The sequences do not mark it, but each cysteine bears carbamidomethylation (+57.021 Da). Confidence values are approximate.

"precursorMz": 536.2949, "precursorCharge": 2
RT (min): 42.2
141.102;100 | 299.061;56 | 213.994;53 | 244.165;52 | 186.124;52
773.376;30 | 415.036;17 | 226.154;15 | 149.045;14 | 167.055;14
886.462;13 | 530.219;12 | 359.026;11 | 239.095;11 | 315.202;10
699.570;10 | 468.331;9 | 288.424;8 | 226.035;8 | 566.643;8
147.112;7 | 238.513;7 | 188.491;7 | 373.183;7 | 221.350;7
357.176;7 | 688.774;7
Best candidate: KGIENSQAPK [0.75]; KGQEEKQPK [0.20]
Marked peaks for the first candidate:
y1	147.11
b2	186.12
y2-H2O	226.15
y2	244.17
y3	315.20
int IEN	357.18
y7	773.38
y8	886.46

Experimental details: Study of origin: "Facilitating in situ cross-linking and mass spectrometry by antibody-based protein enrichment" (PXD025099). The biological material was derived from Homo sapiens. The protease used was trypsin. Setup: Q Exactive HF, HCD.